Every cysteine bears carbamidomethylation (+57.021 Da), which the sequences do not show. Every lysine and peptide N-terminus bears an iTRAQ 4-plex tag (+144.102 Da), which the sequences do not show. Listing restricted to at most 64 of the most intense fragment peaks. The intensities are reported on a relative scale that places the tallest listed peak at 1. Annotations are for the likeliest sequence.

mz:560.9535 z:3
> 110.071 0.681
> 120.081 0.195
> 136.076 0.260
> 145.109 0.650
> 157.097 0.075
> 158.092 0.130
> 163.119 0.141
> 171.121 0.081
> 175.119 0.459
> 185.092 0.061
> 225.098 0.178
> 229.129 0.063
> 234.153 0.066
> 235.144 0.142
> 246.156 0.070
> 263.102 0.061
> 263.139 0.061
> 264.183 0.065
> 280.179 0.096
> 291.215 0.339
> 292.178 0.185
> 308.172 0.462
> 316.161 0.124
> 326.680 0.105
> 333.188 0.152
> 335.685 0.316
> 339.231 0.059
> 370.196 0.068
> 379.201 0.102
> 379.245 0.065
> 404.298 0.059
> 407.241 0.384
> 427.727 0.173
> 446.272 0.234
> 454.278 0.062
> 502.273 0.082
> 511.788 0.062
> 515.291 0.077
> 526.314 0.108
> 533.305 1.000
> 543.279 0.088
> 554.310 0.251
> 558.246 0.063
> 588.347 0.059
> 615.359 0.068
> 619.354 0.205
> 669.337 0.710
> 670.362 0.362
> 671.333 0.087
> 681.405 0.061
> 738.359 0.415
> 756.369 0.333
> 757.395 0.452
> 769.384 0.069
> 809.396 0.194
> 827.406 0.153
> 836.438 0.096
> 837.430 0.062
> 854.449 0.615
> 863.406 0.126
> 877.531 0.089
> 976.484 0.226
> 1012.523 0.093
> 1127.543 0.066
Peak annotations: 175.119 = y1; 246.156 = y2; 333.188 = y3; 446.272 = y4; 533.305 = y5; 670.362 = y6; 335.685 = y6(2+); 757.395 = y7; 379.201 = y7(2+); 854.449 = y8; 427.727 = y8(2+); 1012.523 = y10; 1127.543 = y11; 308.172 = b1; 407.241 = b2; 554.310 = b3; 669.337 = b4; 756.369 = b5; 827.406 = b6; 158.092 = y1-NH3; 229.129 = y2-NH3; 316.161 = y3-NH3; 515.291 = y5-H2O; 326.680 = y6-H2O(2+); 370.196 = y7-H2O(2+); 836.438 = y8-H2O; 738.359 = b5-H2O; 809.396 = b6-H2O; 280.179 = a1; 379.245 = a2; 526.314 = a3; 157.097 = PS-CO internal; 185.092 = PS internal; 225.098 = SH internal; 263.102 = FD internal; 110.071 = H immonium; 120.081 = F immonium; 136.076 = Y immonium; 145.109 = whole tag
Sequence: YVFDSAPSHSISAR (prob. 99%)
PTMs: only the fixed ones | Mass error: -0.1 ppm | Matched intensity: 79% | Backbone bonds with an ion: 13 of 13 | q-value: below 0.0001 | Protein: Ciliary microtubule associated protein 1A (Cimap1a, Q920N1) | Protein's organism: Mus musculus

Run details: The analysed material came from Mus musculus. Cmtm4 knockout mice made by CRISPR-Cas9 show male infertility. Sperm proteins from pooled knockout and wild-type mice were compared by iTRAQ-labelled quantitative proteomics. Recorded for this sample: material: sperm; itraq mix: Cmtm4 knockout and wild type. Proteins were cut into peptides with trypsin. Mass spectrometer: Q Exactive.